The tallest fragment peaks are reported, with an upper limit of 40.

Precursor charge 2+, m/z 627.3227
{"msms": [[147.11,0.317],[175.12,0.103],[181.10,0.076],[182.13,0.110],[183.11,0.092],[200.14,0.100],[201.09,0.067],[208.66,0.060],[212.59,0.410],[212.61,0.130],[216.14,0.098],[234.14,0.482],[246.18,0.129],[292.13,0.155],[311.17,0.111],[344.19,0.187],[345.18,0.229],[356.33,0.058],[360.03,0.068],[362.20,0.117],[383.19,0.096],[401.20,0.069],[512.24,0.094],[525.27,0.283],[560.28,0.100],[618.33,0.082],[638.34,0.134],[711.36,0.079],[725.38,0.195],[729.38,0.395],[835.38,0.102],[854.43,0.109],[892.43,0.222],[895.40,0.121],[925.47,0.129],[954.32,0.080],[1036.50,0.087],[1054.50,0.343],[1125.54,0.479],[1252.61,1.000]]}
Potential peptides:
1. KAEAESLYQSK (prob. 0.99)
PTMs: none | Chemical formula: C54H88N14O20 | Monoisotopic mass: 1252.6299 Da | Precursor error: +0.7 ppm | Explained intensity: 65% | Protein: Keratin, type II cytoskeletal 1 (KRT1, P04264) | Protein positions: 366-376
Annotation:
147.11: y(1)
182.13: b(2)-H2O
183.11: b(2)-NH3
200.14: b(2)
201.09: int(AE)
216.14: y(2)-H2O
234.14: y(2)
292.13: int(YQ)
311.17: b(3)-H2O
344.19: y(3)-H2O
345.18: y(3)-NH3
362.20: y(3)
383.19: b(4)-NH3
401.20: int(AESL)
512.24: b(5)-NH3
525.27: y(4)
638.34: y(5)
711.36: b(7)-H2O
725.38: y(6)
729.38: b(7)
854.43: y(7)
892.43: b(8)
925.47: y(8)
1036.50: y(9)-H2O
1054.50: y(9)
1125.54: y(10)

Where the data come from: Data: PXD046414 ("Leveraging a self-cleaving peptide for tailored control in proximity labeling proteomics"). Sample species: Homo sapiens. Sample details: material: cells; extract: streptavidin pull-down of biotinylated proteins. Protein digestion was performed with trypsin. For these measurements the instrument was Q Exactive HF. Charge deconvolution was applied to those fragments whose charge was readable.